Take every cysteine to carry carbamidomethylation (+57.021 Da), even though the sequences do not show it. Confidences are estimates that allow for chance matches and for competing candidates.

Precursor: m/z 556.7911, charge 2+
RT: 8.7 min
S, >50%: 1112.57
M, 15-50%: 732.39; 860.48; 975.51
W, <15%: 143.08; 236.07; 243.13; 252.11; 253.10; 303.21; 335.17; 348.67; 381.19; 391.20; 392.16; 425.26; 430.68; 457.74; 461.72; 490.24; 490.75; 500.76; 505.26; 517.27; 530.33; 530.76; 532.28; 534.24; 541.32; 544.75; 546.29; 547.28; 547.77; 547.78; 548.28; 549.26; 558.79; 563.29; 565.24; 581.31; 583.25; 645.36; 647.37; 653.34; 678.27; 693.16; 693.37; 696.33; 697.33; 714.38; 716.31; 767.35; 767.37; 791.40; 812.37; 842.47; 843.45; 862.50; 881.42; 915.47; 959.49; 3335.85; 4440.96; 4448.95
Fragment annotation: 530.33: y4+; 645.36: y5+; 732.39: y6+; 860.48: y7+; 975.51: y8+; 253.10: b2+; 381.19: b3+; 583.25: b5+; 696.33: b6+; 348.67: b6++; 714.38: y6-H2O+; 842.47: y7-H2O+; 565.24: b5-H2O+; 791.40: b7-H2O+; 547.78: parent-H2O++; 548.28: parent-NH3++; 1112.57: parent+
Possible sequences: {"HDKSDLLER": 0.99}
Chemical formula: C46H77N15O17
Explained intensity: 70%
Backbone bonds with an ion: 6 of 8

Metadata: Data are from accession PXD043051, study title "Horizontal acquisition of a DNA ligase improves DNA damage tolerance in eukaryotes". organism=Adineta vaga. The sample: material: whole animal soluble protein extract. Proteolysis: trypsin. The instrument in this experiment was timsTOF Pro.